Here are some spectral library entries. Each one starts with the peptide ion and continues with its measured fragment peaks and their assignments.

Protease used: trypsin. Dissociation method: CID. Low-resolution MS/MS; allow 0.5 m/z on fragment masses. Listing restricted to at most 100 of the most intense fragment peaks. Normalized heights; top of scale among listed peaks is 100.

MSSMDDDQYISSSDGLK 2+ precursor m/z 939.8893
BEGIN PEAKS
317.2 (12) <y3>,
519.1 (15) <y5>,
562.3 (24),
563.2 (13),
606.3 (22) <y6>,
675.4 (8),
692.2 (6),
693.3 (100) <y7>,
694.2 (27) <y7 M+1>,
743.8 (10),
746.6 (12),
763.4 (8),
769.2 (6),
778.3 (10),
780.1 (7),
782.3 (11) <b7>,
806.4 (31) <y8>,
807.3 (25),
819.2 (12),
820.7 (8),
821.5 (11),
826.5 (7),
830.9 (19) <y15(2+)>,
832.2 (9),
833.7 (9),
838.5 (8),
842.0 (12),
842.8 (7),
843.4 (6),
847.4 (7),
851.3 (6),
854.8 (9),
856.5 (10),
858.3 (8),
866.6 (6),
874.3 (12),
880.3 (10),
881.2 (8),
882.0 (12),
887.1 (33),
890.2 (13),
898.3 (9),
899.0 (15),
900.4 (12),
901.6 (9),
902.8 (13),
903.8 (8),
906.5 (9),
907.7 (15),
908.8 (11),
909.5 (7),
910.2 (16) <b8>,
911.4 (9) <b8 M+1>,
912.7 (18),
913.7 (6),
915.1 (9),
916.4 (10),
919.5 (20),
921.5 (50),
922.5 (51),
923.4 (12),
924.4 (8),
928.7 (8),
930.2 (13),
931.0 (15) <precursor-18(2+)>,
969.4 (32) <y9>,
970.5 (21) <y9 M+1>,
979.5 (6),
1047.4 (6),
1055.3 (11) <b9-18>,
1059.9 (6),
1073.4 (17) <b9>,
1081.0 (6),
1097.6 (18) <y10>,
1098.4 (7) <y10 M+1>,
1100.3 (12),
1110.9 (9),
1133.3 (8),
1136.3 (6),
1150.4 (6),
1151.8 (12),
1161.5 (12),
1162.6 (12),
1168.3 (19),
1186.4 (30) <b10>,
1207.4 (8),
1212.6 (14) <y11>,
1222.6 (7),
1255.4 (7) <b11-18>,
1273.4 (15) <b11>,
1299.6 (12),
1306.6 (17),
1307.5 (9),
1316.7 (10),
1317.7 (7),
1327.7 (21) <y12>,
1328.9 (6),
1442.8 (23) <y13>,
1443.6 (9) <y13 M+1>,
1562.5 (9) <b14>
END PEAKS
Confidence in the match: near certain

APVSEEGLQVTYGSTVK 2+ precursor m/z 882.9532
BEGIN PEAKS
466.2 (9) <b5-18>,
491.2 (27) <y5>,
542.2 (17),
573.3 (16),
581.2 (10),
613.2 (33) <b6>,
637.2 (15),
642.2 (8) <a7>,
654.3 (55) <y6>,
655.2 (9) <y6 M+1>,
656.2 (9),
666.3 (9),
670.5 (26),
682.0 (11),
688.0 (10),
689.0 (20),
689.9 (14),
700.0 (9),
710.4 (10),
713.2 (10),
734.5 (11),
741.4 (8),
755.4 (85) <y7>,
756.3 (23) <y7 M+1>,
765.5 (31),
766.5 (10),
768.7 (13),
783.4 (30) <b8>,
784.2 (14) <b8 M+1>,
793.1 (13),
794.1 (22),
795.3 (13),
799.3 (8),
800.2 (10),
801.1 (14),
803.5 (11),
810.2 (13),
815.8 (14),
819.3 (9),
821.2 (16),
822.4 (10),
823.2 (10),
825.7 (19),
830.0 (54),
831.0 (9),
832.0 (11),
833.2 (35),
834.1 (9),
835.6 (12),
836.5 (18),
837.5 (14),
838.5 (11),
840.4 (12),
841.7 (16),
842.6 (16),
844.2 (9),
846.0 (19),
847.5 (74) <y16(2+)>,
848.9 (21),
849.9 (9),
850.9 (17),
854.4 (70) <y8>,
855.5 (57),
856.4 (20),
857.8 (10),
858.9 (16),
862.2 (8),
863.4 (12),
864.6 (72),
865.5 (62),
866.2 (58),
871.1 (11),
873.6 (58),
874.4 (22),
911.5 (35) <b9>,
912.5 (20) <b9 M+1>,
965.4 (20),
966.7 (9),
982.5 (95) <y9>,
983.5 (22) <y9 M+1>,
992.5 (11) <b10-18>,
1010.5 (54) <b10>,
1024.2 (14),
1095.5 (26) <y10>,
1096.7 (12) <y10 M+1>,
1111.5 (14) <b11>,
1113.4 (14),
1135.5 (11) <y11-17>,
1138.5 (10),
1139.4 (10),
1152.6 (100) <y11>,
1153.6 (30) <y11 M+1>,
1263.5 (8),
1274.7 (22) <b12>,
1281.6 (65) <y12>,
1282.5 (25) <y12 M+1>,
1331.7 (16) <b13>,
1410.8 (20) <y13>,
1497.8 (31) <y14>,
1498.8 (13) <y14 M+1>
END PEAKS
Confidence in the match: near certain